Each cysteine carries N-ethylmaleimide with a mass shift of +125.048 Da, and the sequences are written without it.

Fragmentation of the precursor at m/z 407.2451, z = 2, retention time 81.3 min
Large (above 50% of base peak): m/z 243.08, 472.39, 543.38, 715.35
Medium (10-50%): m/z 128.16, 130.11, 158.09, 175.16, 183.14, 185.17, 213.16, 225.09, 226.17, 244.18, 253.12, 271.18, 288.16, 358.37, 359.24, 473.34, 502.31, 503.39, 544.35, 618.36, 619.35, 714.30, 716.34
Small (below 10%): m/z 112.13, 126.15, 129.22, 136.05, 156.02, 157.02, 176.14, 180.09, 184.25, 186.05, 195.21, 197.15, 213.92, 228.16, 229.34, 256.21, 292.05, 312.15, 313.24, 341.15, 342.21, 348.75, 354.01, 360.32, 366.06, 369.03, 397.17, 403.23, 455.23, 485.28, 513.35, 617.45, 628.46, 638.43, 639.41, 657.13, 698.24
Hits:
  [Acetyl]-DLALAIR: 0.75
Assigned peaks: 130.11 (a1); 158.09 (b1); 175.16 (y1); 243.08 (a2); 253.12 (b2-H2O); 271.18 (b2); 288.16 (y2); 342.21 (b3); 359.24 (y3); 360.32 (y3 iso1); 455.23 (b4); 472.39 (y4); 473.34 (y4 iso1); 543.38 (y5); 544.35 (y5 iso1); 638.43 (y6-H2O)

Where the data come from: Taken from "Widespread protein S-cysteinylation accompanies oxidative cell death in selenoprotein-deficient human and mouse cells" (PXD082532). Species in the dataset: Homo sapiens and Mus musculus. Sample conditions: extract: in-gel tryptic digest. Protease: trypsin. Acquired on Orbitrap Fusion Lumos with HCD. The fragment scans are low resolution (about ±0.5 m/z).